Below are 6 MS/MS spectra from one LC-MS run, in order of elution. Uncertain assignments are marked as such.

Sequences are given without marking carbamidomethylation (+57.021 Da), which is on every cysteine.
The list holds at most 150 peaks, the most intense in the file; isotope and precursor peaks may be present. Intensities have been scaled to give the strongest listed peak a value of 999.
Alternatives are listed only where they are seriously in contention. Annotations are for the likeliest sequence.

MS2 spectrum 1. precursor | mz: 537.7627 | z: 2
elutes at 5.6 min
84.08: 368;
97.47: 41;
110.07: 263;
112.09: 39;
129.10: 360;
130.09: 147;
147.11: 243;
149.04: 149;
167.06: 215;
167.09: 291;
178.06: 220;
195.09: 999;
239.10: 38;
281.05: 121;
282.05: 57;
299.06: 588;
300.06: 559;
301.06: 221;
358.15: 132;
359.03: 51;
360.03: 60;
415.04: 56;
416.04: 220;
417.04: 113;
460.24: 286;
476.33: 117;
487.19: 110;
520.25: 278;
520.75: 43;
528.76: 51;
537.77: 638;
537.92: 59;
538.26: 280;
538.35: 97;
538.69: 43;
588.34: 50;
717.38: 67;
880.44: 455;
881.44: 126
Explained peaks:
147.11: y1 +K
460.24: y4 +PSE
588.34: y5 +K
717.38: y6 +E
880.44: y7 +Y
195.09: b2 +GH
358.15: b3 +Y
487.19: b4 +E
129.10: y1-H2O
130.09: y1-NH3
167.09: a2
528.76: precursor-H2O^2
537.77: precursor^2
84.08: imm. K-NH3
110.07: imm. H
538.26: precursor^2+i
881.44: y7+i
Matches:
1. GHYEKPSEK, probability 0.99
Molecular formula: C47H71N13O16
Theoretical neutral mass: 1073.5142 Da
Neutral mass: 1073.511 Da
Order not fixed by the main ion series: G1-H2, P6-E8

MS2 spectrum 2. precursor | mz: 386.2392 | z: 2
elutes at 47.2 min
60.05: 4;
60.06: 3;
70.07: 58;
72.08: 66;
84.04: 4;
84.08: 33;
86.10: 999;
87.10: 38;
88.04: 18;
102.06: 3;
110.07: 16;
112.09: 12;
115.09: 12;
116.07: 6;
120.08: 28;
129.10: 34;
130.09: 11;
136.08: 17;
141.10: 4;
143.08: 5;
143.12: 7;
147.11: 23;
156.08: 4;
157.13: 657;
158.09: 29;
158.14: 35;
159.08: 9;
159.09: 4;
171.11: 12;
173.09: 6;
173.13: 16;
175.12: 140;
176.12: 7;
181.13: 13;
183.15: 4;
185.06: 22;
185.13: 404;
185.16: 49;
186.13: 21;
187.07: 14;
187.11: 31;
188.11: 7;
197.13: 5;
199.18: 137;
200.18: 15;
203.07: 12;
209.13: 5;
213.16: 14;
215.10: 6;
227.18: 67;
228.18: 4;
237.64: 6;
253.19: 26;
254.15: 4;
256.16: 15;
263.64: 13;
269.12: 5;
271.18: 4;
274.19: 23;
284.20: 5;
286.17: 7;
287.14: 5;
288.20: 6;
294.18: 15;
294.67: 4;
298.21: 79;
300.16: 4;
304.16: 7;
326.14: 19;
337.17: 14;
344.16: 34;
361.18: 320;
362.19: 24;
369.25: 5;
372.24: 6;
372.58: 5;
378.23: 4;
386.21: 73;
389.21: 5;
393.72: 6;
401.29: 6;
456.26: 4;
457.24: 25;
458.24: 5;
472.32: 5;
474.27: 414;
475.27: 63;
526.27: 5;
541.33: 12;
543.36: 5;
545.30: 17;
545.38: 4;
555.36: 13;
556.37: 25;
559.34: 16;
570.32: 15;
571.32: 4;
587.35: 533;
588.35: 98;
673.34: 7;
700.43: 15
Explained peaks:
175.12: y1 +R
304.16: y2 +E
361.18: y3 +G
474.27: y4 +L
237.64: y4^2
587.35: y5 +L
294.18: y5^2
185.13: b2 +AL
298.21: b3 +L
158.09: y1-NH3
287.14: y2-NH3
344.16: y3-NH3
457.24: y4-NH3
570.32: y5-NH3
157.13: a2
143.12: internal LG-CO
159.08: internal GE-CO
171.11: internal LG
187.07: internal GE
199.18: internal LL-CO
227.18: internal LL
284.20: internal LLG
300.16: internal LGE
84.04: imm. E-H2O
86.10: imm. L/I
102.06: imm. E
112.09: imm. R-NH3
87.10: imm. L/I+i
158.14: a2+i
176.12: y1+i
186.13: b2+i
200.18: internal LL-CO+i
228.18: internal LL+i
362.19: y3+i
475.27: y4+i
571.32: y5-NH3+i
588.35: y5+i
Matches:
1. ALLLGER, probability 0.45
2. AILLGER, probability 0.45
Neutral mass: 770.464 Da

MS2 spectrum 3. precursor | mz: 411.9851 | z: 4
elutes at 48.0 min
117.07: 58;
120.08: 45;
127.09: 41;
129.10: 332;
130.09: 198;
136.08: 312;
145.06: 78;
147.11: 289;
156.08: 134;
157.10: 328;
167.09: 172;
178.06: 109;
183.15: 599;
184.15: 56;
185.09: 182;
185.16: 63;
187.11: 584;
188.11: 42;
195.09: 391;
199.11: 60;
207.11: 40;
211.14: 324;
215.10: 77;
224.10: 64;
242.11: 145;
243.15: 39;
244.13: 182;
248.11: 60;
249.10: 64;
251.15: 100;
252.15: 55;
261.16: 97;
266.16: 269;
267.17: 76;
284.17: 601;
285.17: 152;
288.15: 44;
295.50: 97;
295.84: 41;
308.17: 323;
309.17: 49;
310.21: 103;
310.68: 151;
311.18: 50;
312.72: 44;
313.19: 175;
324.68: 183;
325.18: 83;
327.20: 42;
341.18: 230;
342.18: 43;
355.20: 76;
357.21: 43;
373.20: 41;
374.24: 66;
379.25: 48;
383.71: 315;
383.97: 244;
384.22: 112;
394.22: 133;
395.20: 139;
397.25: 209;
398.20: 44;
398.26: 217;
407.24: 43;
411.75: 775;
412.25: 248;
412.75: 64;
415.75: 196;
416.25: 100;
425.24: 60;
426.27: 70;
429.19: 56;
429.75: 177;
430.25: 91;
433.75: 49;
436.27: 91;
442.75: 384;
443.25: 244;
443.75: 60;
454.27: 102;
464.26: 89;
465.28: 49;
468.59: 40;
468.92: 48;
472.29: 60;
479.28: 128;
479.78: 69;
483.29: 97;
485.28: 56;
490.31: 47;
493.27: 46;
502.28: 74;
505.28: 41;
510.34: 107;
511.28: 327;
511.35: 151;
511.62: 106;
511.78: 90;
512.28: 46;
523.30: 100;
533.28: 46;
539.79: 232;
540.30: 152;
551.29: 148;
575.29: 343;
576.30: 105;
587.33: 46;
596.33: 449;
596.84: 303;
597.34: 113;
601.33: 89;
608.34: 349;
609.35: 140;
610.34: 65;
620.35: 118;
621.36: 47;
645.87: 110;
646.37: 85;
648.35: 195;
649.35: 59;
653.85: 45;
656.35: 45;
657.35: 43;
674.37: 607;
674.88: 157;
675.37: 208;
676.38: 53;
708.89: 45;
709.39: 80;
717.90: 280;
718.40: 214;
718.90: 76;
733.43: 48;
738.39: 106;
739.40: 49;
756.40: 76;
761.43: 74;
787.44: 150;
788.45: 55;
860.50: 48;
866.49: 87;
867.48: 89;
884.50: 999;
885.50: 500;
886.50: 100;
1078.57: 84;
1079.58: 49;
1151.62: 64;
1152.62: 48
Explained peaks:
147.11: y1 +K
284.17: y2 +H
575.29: y4 +YQ
288.15: y4^2
674.37: y5 +V
787.44: y6 +I
884.50: y7 +P
442.75: y7^2
295.50: y7^3
511.28: y8^2 +H
1078.57: y9 +G
539.79: y9^2
596.33: y10^2 +I
645.87: y11^2 +V
717.90: y13^2 +SG
383.71: y14^4 +P
211.14: b2 +LP
355.20: b4 +SG
454.27: b5 +V
761.43: b8 +IGH
429.75: b9^2 +P
129.10: y1-H2O
130.09: y1-NH3
266.16: y2-H2O
394.22: y3-H2O
395.20: y3-NH3
708.89: y13-H2O^2
709.39: y13-NH3^2
183.15: a2
327.20: a4
426.27: a5
733.43: a8
117.07: internal SG-CO
145.06: internal SG
157.10: internal GV
167.09: internal GH-CO
185.09: internal PS
195.09: internal GH
224.10: internal PSG-H2O
242.11: internal PSG
244.13: internal SGV
308.17: internal IGH
310.21: internal PIV
341.18: internal PSGV
357.21: internal SGVI
407.24: internal VIGH
429.19: internal YQH
601.33: internal PIVYQ
738.39: internal PIVYQH
136.08: imm. Y
184.15: a2+i
267.17: y2-H2O+i
285.17: y2+i
295.84: y7^3+i
309.17: internal IGH+i
342.18: internal PSGV+i
383.97: y14^4+i
384.22: y14^4+2i
430.25: b9^2+i
443.25: y7^2+i
443.75: y7^2+2i
511.78: y8^2+i
512.28: y8^2+2i
540.30: y9^2+i
576.30: y4+i
596.84: y10^2+i
597.34: y10^2+2i
646.37: y11^2+i
675.37: y5+i
676.38: y5+2i
718.40: y13^2+i
718.90: y13^2+2i
739.40: internal PIVYQH+i
788.45: y6+i
885.50: y7+i
886.50: y7+2i
1079.58: y9+i
Matches:
1. LPSGVIGHPIVYQHK, probability 0.99
Molecular formula: C77H121N21O19
Theoretical neutral mass: 1643.9148 Da
Neutral mass: 1643.911 Da
Order not fixed by the main ion series: S3-G4, Y12-Q13

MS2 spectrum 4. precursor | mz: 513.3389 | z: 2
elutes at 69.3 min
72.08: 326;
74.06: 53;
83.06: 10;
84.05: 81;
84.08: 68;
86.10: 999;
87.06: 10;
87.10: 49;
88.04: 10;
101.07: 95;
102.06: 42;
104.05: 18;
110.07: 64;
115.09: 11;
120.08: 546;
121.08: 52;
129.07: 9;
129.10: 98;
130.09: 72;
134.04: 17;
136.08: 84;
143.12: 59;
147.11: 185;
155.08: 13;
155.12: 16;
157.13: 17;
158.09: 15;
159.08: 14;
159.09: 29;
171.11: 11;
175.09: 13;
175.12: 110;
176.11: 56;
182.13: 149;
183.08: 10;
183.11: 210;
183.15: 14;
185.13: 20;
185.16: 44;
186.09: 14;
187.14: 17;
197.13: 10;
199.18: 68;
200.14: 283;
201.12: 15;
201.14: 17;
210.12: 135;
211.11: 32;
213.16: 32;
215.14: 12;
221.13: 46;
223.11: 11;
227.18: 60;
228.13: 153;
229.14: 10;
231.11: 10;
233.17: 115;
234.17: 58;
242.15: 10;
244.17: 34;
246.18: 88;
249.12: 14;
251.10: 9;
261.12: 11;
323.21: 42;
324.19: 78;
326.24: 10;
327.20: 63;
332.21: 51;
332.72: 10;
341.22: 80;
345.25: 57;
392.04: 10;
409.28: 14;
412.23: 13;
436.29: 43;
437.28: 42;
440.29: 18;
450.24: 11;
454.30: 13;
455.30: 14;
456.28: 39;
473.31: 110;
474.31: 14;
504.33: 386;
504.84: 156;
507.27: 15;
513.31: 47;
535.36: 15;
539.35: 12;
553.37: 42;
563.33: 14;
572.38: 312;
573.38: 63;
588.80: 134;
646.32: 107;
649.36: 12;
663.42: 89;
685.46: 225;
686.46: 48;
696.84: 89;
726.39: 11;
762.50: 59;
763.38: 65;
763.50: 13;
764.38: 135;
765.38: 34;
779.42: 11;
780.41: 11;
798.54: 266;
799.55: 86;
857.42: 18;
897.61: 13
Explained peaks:
147.11: y1 +K
246.18: y2 +V
345.25: y3 +V
473.31: y4 +Q
572.38: y5 +V
685.46: y6 +L
798.54: y7 +L
897.61: y8 +V
228.13: b2 +QV
341.22: b3 +L
454.30: b4 +L
553.37: b5 +V
129.10: y1-H2O
130.09: y1-NH3
455.30: y4-H2O
456.28: y4-NH3
210.12: b2-H2O
211.11: b2-NH3
323.21: b3-H2O
324.19: b3-NH3
436.29: b4-H2O
437.28: b4-NH3
535.36: b5-H2O
663.42: b6-H2O
101.07: a1
200.14: a2
504.33: precursor-H2O^2
185.16: internal VL-CO
199.18: internal LL-CO
213.16: internal VL
227.18: internal LL
326.24: internal VLL
327.20: internal VQV
440.29: internal LVQV
72.08: imm. V
84.05: imm. Q-NH3
84.08: imm. K-NH3
86.10: imm. L/I
87.10: imm. L/I+i
201.14: a2+i
229.14: b2+i
474.31: y4+i
504.84: precursor-H2O^2+i
573.38: y5+i
686.46: y6+i
799.55: y7+i
Matches:
1. QVLLVQVVK, probability 0.99
Molecular formula: C48H88N12O12
Theoretical neutral mass: 1024.6645 Da
Neutral mass: 1024.663 Da
Order not fixed by the main ion series: none

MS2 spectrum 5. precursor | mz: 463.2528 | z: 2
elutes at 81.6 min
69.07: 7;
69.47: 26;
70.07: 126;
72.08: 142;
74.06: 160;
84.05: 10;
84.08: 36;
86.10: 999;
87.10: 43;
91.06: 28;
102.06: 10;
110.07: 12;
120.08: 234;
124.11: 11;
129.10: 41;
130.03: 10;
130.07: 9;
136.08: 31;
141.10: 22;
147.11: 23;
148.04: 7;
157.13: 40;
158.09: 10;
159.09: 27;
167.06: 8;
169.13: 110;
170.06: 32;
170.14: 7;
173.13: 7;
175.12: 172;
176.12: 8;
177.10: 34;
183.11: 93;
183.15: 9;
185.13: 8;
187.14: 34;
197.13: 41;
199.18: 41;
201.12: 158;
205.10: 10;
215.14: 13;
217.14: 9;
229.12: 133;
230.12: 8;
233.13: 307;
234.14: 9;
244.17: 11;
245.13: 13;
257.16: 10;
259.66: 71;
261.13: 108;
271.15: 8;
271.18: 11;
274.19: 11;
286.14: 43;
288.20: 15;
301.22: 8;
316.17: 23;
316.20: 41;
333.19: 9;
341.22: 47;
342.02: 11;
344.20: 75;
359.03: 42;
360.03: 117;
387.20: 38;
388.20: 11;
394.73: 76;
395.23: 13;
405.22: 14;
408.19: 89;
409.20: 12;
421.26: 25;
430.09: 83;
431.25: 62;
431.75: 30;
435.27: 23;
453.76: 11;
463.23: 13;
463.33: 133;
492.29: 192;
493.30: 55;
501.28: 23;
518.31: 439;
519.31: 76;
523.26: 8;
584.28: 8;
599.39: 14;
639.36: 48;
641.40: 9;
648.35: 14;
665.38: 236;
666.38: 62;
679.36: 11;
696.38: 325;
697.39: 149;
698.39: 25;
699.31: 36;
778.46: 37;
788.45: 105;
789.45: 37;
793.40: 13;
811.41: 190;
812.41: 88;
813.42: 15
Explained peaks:
175.12: y1 +R
274.19: y2 +V
421.26: y3 +F
518.31: y4 +P
259.66: y4^2
665.38: y5 +F
333.19: y5^2
778.46: y6 +L
261.13: b2 +M[Oxidation]L
408.19: b3 +F
158.09: y1-NH3
257.16: y2-NH3
501.28: y4-NH3
648.35: y5-NH3
197.13: b2-CH4SO
344.20: b3-CH4SO
233.13: a2
431.25: precursor-CH4SO^2
217.14: internal FP-CO
245.13: internal FP
70.07: imm. P
72.08: imm. V
86.10: imm. L/I
120.08: imm. F
87.10: imm. L/I+i
176.12: y1+i
234.14: a2+i
409.20: b3+i
431.75: precursor-CH4SO^2+i
519.31: y4+i
666.38: y5+i
Matches:
1. M[Oxidation]LFPFVR, probability 0.99
Molecular formula: C45H68N10O9S
Theoretical neutral mass: 924.4891 Da
Protein match: Protein-export protein SecB (secB, A0ABX6EHH8)
Neutral mass: 924.491 Da
Order not fixed by the main ion series: none

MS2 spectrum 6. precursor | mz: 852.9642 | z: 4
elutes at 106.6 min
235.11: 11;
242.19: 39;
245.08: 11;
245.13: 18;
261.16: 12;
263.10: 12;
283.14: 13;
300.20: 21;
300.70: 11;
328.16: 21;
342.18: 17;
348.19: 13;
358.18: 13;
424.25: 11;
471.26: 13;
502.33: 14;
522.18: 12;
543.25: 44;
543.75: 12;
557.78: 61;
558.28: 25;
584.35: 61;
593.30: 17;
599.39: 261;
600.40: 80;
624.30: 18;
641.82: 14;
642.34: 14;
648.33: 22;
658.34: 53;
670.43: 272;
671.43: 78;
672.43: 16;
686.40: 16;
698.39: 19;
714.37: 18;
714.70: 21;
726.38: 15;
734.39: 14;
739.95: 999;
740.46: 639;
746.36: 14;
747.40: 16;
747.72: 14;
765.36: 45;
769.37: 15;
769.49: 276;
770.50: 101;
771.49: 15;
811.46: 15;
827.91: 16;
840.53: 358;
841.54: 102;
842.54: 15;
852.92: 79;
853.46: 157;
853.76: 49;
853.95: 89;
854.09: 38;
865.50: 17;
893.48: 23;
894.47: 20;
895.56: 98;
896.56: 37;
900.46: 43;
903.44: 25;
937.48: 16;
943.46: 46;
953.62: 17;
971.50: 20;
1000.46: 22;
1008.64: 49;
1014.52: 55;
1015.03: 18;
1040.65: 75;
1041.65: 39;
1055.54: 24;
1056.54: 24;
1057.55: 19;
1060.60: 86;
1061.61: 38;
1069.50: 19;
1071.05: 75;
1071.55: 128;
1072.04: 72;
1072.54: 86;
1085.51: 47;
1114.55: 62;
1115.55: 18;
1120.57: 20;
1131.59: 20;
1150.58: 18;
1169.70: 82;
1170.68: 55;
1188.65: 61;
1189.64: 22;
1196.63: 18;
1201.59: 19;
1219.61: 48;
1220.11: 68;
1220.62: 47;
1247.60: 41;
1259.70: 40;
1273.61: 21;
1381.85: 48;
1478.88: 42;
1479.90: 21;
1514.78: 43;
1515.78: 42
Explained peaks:
502.33: y4
599.39: y5 +P
300.20: y5^2
670.43: y6 +A
769.49: y7 +V
840.53: y8 +A
953.62: y9 +I
1040.65: y10 +S
1169.70: y11 +E
242.19: b2 +LK
865.50: b8
1514.78: b14
1071.05: b20^2
1120.57: b21^2 +V
1219.61: b23-H2O^2
283.14: internal PAN
328.16: internal VNN
342.18: internal PPF
300.70: y5^2+i
600.40: y5+i
671.43: y6+i
672.43: y6+2i
770.50: y7+i
841.54: y8+i
842.54: y8+2i
1041.65: y10+i
1071.55: b20^2+i
1072.04: b20^2+2i
1072.54: b20^2+3i
1220.11: b23-H2O^2+i
1220.62: b23-H2O^2+2i
1515.78: b14+i
Matches:
1. LKPPFPANVGLYGCPTTVNNVESIAVAPTILR, probability 0.90
Molecular formula: C155H250N40O44S
Theoretical neutral mass: 3407.8275 Da
Protein match: NADH-quinone oxidoreductase subunit F (nuoF, A0ABX6EIA7)
Neutral mass: 3407.828 Da
Order not fixed by the main ion series: L1-K2, P3-N8, V9-C14, P15-N20, T29-R32

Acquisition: Organism(s): Methylocystis hydrogenophila. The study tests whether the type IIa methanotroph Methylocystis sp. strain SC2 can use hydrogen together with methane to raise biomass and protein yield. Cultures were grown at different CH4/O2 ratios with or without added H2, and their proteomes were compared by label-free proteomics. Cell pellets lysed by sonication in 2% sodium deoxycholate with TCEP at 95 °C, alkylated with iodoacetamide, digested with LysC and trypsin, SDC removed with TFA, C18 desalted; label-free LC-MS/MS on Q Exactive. Conditions of this sample: strain: SC2; material: cells. Digested with trypsin. Tandem mass spectra were obtained on Q Exactive.